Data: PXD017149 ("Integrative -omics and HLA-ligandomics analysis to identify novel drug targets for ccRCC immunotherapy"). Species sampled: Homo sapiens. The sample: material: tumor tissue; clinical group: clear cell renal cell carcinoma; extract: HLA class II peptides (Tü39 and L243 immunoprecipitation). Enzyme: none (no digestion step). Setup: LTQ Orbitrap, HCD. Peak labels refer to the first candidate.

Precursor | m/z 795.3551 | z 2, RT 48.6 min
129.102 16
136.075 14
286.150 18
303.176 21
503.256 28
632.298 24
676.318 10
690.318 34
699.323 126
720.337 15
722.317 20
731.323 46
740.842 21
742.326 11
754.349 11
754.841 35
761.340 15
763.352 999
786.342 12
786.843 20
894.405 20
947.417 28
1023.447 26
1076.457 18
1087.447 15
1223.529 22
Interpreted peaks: 303.18 is y2+; 503.26 is y4+; 632.30 is y5+; 761.34 is y6+; 947.42 is y7+; 1076.46 is y8+; 1087.45 is b8+; 722.32 is b11++; 286.15 is y2-NH3+; 731.32 is y11-NH3++; 894.41 is b7-CH4SO+; 1023.45 is b8-CH4SO+; 1223.53 is b10-CH4SO+; 763.35 is prec-CH4SO++; 786.34 is prec-H2O++; 786.84 is prec-NH3++
Call: (pyro)-QVM(ox)REWEEAERQ
Certainty: 0.99
Mods: cyclisation to pyroglutamate on the N-terminus and oxidation on M3
Monoisotopic mass: 1588.6940 Da
Matched intensity: 82%
Cleavages seen: 7 of 11
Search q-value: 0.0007
Protein: Amyloid-beta precursor protein (APP, P05067)
Location: 408-419
Organism: Homo sapiens
Precursor neutral mass: 1588.696 Da